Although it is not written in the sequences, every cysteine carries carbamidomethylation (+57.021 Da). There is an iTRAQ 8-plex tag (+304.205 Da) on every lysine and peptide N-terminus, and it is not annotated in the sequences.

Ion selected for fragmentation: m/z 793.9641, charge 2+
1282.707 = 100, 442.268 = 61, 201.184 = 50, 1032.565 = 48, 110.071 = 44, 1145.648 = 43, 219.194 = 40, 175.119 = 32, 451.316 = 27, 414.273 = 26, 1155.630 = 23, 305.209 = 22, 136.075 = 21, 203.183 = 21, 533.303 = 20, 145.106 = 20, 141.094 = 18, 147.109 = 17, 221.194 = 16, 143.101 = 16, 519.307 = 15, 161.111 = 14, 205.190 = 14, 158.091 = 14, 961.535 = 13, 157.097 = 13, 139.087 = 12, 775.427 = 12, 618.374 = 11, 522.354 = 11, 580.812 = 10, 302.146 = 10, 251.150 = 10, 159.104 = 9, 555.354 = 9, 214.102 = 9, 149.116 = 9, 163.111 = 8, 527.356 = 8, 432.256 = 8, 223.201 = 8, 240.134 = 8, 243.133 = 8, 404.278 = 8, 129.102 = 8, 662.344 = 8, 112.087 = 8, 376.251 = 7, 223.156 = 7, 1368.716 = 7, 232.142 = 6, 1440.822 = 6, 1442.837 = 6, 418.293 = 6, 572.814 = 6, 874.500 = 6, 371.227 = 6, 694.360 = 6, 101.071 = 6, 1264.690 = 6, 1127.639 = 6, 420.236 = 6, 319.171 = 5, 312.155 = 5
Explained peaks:
- 175.12: y(1) +R
- 232.14: y(2) +G
- 319.17: y(3) +S
- 432.26: y(4) +L
- 533.30: y(5) +T
- 662.34: y(6) +E
- 775.43: y(7) +I
- 874.50: y(8) +V
- 961.54: y(9) +S
- 1032.57: y(10) +A
- 1145.65: y(11) +I
- 442.27: b(1) +H
- 555.35: b(2) +I
- 158.09: y(1)-NH3
- 302.15: y(3)-NH3
- 1127.64: y(11)-H2O
- 414.27: a(1)
- 527.36: a(2)
- 371.23: int(IASV)
- 110.07: Imm-H
- 112.09: Imm-R-NH3
- 305.21: cleaved tag
Interpretation: HIASVIETLSGR
P(correct): 99%
Runners-up: none found
Modifications: only the fixed ones
Elemental formula: C62[13C]7H119N20[15N]O21
Monoisotopic mass: 1585.9095 Da
Precursor error: +2.6 ppm
Backbone bonds with an ion: 11 of 11
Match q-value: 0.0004
Protein match: Uncharacterized protein (PTTT1_LOCUS38925, A0A8J9SSS8)
Protein's organism: Phaeodactylum tricornutum

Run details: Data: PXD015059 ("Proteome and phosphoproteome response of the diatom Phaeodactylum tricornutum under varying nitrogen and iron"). Sample species: Phaeodactylum tricornutum. Recorded for this sample: material: cells. Digest: trypsin. Acquired on LTQ Orbitrap Velos.